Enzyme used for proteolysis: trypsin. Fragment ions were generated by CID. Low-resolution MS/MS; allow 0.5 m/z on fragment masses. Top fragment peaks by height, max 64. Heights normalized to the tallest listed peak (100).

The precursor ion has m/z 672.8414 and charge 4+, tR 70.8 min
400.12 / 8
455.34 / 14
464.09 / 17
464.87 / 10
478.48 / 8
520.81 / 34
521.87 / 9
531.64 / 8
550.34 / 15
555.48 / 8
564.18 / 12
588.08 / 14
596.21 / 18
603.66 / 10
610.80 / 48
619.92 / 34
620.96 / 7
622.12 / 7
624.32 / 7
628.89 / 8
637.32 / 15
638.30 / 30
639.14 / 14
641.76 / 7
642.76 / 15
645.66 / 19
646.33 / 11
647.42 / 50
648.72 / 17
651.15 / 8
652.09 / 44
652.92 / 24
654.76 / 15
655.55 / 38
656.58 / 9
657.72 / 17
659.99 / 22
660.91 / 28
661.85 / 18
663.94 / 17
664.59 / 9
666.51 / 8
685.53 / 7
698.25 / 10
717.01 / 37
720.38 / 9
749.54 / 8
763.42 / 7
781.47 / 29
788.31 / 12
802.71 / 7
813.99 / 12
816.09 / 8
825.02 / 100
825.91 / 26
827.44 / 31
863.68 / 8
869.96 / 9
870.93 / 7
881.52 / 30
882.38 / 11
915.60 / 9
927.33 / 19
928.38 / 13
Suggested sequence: [+57.0215]-IRELETQISELQEDLESERASR, 35%; alternatively IRELE[+57.0215]TQISELQEDLESERASR, 10%; alternatively IRE[+57.0215]LETQISELQEDLESERASR, 10%; alternatively other, 45%
Neutral mass: 2687.336 Da
Peak annotations for the leading candidate: y12^3 (478.48) | b8^2 (520.81) | b10^2 (628.89) | b11^2 (685.53) | b5 (698.25) | y12^2 (717.01) | b12^2 (749.54) | y13^2 or b6-H2O (781.47) | b13^2 (813.99) | y14^2 (825.02) | y15^2 (881.52)